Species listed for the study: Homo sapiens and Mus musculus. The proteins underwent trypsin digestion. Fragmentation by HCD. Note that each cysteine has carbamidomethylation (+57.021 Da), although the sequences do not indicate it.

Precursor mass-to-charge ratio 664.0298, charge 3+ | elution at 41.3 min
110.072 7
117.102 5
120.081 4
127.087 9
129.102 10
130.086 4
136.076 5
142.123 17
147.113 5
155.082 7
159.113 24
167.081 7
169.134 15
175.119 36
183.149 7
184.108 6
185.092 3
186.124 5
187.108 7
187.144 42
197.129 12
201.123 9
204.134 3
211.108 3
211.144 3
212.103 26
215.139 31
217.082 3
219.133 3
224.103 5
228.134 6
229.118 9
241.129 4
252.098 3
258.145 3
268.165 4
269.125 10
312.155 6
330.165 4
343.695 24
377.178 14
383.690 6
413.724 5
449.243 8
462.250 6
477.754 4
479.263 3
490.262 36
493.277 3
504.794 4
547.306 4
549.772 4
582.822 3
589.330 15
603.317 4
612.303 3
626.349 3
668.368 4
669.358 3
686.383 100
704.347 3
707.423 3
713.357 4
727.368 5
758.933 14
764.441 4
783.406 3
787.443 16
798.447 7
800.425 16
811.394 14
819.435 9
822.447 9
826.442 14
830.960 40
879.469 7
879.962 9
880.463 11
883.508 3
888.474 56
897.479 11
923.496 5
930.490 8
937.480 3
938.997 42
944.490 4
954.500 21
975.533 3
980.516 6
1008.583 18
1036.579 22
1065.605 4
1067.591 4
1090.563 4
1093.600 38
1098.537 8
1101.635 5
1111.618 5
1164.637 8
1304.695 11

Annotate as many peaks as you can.
y1 +R 175.119; y3 +SD 377.178; y4 +L 490.262; y5 +V 589.330; y6 +P 686.383; y6++ 343.695; y7 +N 800.425; y8 +P 897.479; y8++ 449.243; y9 +G 954.500; y9++ 477.754; y10 +I 1067.591; y11 +P 1164.637; y11++ 582.822; y14++ +PRV 758.933; y15++ +G 787.443; y16++ +S 830.960; y17++ +D 888.474; y18++ +T 938.997; b2 +IT 215.139; b3 +D 330.165; b7 727.368; b8 +V 826.442; b8++ 413.724; b9 +P 923.496; b9++ 462.250; b10 +I 1036.579; b11 +G 1093.600; b11++ 547.306; b13 +PN 1304.695; y6-H2O 668.368; y6-NH3 669.358; y7-NH3 783.406; y8-H2O 879.469; y9-NH3 937.480; y16-NH3++ 822.447; y17-NH3++ 879.962; y18-NH3++ 930.490; b2-H2O 197.129; b3-H2O 312.155; b16-H2O++ 798.447; a2 187.144; a10 1008.583; a11 1065.605; int. GP-CO 127.087; int. GP 155.082; int. PI-CO 183.149; int. PN-CO 184.108; int. LS 201.123; int. PI 211.144; int. PN 212.103; int. TD 217.082; int. PIG 268.165; int. GPN 269.125; int. PIGPN 479.263; y17-NH3++ isotope 880.463

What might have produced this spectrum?
ITDSGPRVPIGPNPVLSDR [0.99]

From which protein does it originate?
Envelope glycoprotein (env, Q60589, Mus musculus), residues 259 to 277; the same sequence is also encoded elsewhere (other genes: 5).

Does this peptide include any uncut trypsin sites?
Missed sites: 1, after R7.

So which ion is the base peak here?
m/z: 686.383 | Ion: y6 | Description: the last 6 residues (PVLSDR), charge 1+

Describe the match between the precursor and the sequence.
Theoretical m/z = 664.0287, thus error = +1.6 ppm.